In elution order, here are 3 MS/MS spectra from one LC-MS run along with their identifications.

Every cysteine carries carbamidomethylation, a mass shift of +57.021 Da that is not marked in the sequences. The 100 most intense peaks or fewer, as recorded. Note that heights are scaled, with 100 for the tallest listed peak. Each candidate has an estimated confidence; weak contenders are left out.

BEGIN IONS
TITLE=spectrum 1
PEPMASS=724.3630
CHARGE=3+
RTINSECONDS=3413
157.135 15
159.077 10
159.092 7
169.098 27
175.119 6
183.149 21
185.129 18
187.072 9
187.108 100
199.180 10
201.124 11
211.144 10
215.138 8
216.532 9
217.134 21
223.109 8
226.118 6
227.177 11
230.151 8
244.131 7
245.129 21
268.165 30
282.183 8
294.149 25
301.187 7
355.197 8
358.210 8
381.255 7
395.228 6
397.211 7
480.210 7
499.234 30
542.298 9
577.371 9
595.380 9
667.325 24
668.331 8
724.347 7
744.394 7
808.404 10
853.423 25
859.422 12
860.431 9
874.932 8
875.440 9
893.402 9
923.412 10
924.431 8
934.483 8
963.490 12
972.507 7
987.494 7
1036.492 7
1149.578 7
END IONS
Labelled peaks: 294.149 = y(2) +M(ox)K, 480.210 = y(4) +AD, 923.412 = y(8), 1036.492 = y(9) +I, 1149.578 = y(10) +L, 963.490 = y(17)++, 245.129 = b(2) +FP, 358.210 = b(3) +L, 893.402 = b(8), 230.151 = y(2)-CH4SO, 217.134 = a(2)
Interpretation: FPLADAYDKLIDSQIADM(ox)K picked at isotope +1
How sure: high
Lower-ranked matches: none in contention
Molecular formula: C97H152N22O32S

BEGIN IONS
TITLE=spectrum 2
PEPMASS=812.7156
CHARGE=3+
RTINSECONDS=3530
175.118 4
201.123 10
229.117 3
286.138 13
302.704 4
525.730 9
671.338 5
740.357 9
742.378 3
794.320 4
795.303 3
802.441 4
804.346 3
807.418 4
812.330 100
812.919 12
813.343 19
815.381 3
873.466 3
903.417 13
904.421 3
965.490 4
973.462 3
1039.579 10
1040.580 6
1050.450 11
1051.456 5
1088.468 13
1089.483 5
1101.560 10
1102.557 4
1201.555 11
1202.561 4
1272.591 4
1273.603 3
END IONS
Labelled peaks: 671.338 = y(5), 742.378 = y(6) +A, 1088.468 = y(9) +DCA, 1201.555 = y(10) +L, 1272.591 = y(11) +A, 804.346 = b(8), 903.417 = b(9) +V, 1050.450 = b(10) +M(ox), 525.730 = b(10)++, 201.123 = internal LD-CO, 229.117 = internal LD, 904.421 = b(9) iso1, 1051.456 = b(10) iso1, 1202.561 = y(10) iso1, 1273.603 = y(11) iso1
Interpretation: AGYKPGDDVM(ox)IALDCAATEFFK picked at isotope +1
How sure: high
Lower-ranked matches: none in contention
Molecular formula: C108H163N25O35S2

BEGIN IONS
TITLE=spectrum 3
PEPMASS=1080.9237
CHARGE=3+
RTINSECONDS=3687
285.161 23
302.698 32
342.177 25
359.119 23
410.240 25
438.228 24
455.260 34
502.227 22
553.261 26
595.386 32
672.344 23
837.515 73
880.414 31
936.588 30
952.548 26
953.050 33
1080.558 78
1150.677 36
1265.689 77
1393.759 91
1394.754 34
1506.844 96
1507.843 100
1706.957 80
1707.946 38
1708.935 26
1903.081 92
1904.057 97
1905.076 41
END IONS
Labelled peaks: 595.386 = y(5), 837.515 = y(7) +LE, 936.588 = y(8) +V, 1150.677 = y(10) +DV, 1393.759 = y(12) +QD, 1506.844 = y(13) +I, 1706.957 = y(15) +SI, 1903.081 = y(17) +PV, 342.177 = b(4), 455.260 = b(5) +I, 880.414 = b(8) +DFY, 438.228 = b(5)-NH3, 553.261 = b(6)-NH3, 359.119 = internal QDD, 1394.754 = y(12) iso1, 1507.843 = y(13) iso1
Interpretation: GLGNIDFYLGASQPVSIIQDDVVLEHVVLK picked at isotope +2
How sure: high
Lower-ranked matches: none in contention
Molecular formula: C148H236N36O45

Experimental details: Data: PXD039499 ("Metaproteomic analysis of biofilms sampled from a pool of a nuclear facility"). The sample: organism: biofilm bacterial community (Sphingomonas, Caulobacter, Acidovorax); material: biofilm scraped from pool wall; setting: storage pool for radioactive materials in a nuclear facility. Peptides were produced with trypsin as the protease. The experiment used Q Exactive HF as its mass spectrometer.